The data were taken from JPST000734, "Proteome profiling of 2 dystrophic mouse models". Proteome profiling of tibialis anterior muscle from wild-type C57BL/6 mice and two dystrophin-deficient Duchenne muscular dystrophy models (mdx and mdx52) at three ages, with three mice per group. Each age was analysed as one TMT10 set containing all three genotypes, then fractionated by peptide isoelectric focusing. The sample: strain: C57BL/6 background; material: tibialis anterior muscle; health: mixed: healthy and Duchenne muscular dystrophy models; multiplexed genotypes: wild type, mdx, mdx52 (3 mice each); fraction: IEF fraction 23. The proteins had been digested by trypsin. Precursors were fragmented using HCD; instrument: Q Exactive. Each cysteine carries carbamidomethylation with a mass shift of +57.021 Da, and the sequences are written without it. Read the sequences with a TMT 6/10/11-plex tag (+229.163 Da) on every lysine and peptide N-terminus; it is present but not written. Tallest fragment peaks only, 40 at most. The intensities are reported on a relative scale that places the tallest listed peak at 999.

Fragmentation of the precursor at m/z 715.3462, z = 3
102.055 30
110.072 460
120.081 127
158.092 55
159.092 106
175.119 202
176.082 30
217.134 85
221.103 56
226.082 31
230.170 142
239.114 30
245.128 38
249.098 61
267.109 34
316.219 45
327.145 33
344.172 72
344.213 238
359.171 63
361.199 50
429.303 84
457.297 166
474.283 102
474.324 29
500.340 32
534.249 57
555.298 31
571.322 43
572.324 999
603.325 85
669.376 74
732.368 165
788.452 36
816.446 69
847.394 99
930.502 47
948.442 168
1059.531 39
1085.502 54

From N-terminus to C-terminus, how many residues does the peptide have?
It has 15 residues.

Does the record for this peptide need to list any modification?
No reportable modification.

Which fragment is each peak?
175.119: y1 +R
361.199: y2 +W
474.283: y3 +L
603.325: y4 +E
732.368: y5 +E
847.394: y6 +D
948.442: y7 +T
1085.502: y8 +H
344.213: b1 +N
457.297: b2 +L
572.324: b3 +D
669.376: b4 +P
816.446: b5 +F
1059.531: b7 +NE
158.092: y1-NH3
344.172: y2-NH3
534.249: y8-H2O++
555.298: b3-NH3
316.219: a1
429.303: a2
788.452: a5
217.134: internal PF-CO
221.103: internal HT-H2O
239.114: internal HT
245.128: internal PF
249.098: internal EH-H2O
267.109: internal EH
359.171: internal PFN
102.055: immonium E
110.072: immonium H
120.081: immonium F
159.092: immonium W
230.170: whole tag

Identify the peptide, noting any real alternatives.
1) NLDPFNEHTDEELWR | 99%

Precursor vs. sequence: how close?
-0.3 ppm, based on a calculated m/z of 715.3464.

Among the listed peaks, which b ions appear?
b1, b2, b3, b4, b5 and b7.